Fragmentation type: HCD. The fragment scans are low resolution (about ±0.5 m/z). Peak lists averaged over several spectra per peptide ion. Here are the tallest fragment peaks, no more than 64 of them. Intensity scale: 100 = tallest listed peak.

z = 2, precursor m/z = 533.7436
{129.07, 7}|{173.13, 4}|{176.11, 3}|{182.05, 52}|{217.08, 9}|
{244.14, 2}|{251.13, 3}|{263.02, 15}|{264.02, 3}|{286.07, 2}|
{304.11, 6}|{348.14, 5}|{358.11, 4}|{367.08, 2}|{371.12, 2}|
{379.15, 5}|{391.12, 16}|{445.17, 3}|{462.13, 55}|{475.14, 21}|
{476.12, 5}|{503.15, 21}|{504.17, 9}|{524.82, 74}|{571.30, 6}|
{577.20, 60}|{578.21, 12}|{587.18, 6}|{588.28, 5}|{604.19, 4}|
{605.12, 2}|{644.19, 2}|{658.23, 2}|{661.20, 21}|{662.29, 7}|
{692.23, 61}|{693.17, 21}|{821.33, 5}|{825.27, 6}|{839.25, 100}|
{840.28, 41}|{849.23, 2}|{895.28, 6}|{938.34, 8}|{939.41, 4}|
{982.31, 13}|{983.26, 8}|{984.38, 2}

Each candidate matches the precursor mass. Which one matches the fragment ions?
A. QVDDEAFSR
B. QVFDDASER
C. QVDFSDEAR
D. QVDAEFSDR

Answer: B (QVFDDASER). For the b and y ions, the match counts are 4 for A, 8 for B, 5 for C and 3 for D.

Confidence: high
Marked peaks: [(286.07, "y2-H2O"), (304.11, "y2"), (358.11, "b3-NH3"), (391.12, "y3"), (445.17, "y4-NH3"), (462.13, "y4"), (524.82, "precursor-H2O²⁺"), (577.20, "y5"), (578.21, "y5 13C"), (587.18, "b5-H2O"), (658.23, "b6-H2O"), (692.23, "y6"), (693.17, "y6 13C"), (821.33, "y7-H2O"), (839.25, "y7"), (840.28, "y7 13C"), (938.34, "y8"), (939.41, "y8 13C")]